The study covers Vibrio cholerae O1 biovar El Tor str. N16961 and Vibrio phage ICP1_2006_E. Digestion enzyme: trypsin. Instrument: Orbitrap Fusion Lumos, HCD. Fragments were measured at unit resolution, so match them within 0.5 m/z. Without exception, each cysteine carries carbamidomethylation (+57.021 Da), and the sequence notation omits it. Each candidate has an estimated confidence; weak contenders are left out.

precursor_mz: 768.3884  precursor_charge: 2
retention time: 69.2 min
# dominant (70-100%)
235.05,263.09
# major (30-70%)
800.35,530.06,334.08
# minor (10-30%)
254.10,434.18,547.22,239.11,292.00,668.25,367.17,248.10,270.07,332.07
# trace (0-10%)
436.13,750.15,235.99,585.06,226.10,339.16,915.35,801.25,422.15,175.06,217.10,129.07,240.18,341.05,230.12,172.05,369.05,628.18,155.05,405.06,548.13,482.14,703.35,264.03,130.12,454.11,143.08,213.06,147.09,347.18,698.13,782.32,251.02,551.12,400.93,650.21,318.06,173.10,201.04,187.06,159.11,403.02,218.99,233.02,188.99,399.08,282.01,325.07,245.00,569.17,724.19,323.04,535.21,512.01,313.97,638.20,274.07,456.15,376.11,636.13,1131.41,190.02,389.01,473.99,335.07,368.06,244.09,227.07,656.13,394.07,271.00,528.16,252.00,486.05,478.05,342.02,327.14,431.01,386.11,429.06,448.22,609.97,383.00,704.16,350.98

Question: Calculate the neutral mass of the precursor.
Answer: By the relation M = (m/z − 1.00728) × 2, M is 1534.762 Da.

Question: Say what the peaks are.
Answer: 129.07 (y1-H2O), 147.09 (y1), 230.12 (y2-H2O), 235.05 (a2), 245.00 (b2-H2O), 248.10 (y2), 263.09 (b2), 334.08 (b3), 347.18 (y3), 405.06 (b4), 434.18 (y4), 547.22 (y5), 548.13 (y5+i), 703.35 (y7), 704.16 (y7+i), 800.35 (y8), 801.25 (y8+i), 915.35 (y9)

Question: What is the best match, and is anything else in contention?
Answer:
#1 DFAASEDPGVLSVTK - confident

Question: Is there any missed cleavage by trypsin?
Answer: Missed sites: 0.

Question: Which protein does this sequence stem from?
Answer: Transaldolase (tal, Q9KLW8, Vibrio cholerae), residues 193 to 207.

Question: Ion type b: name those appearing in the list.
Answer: b2, b3 and b4.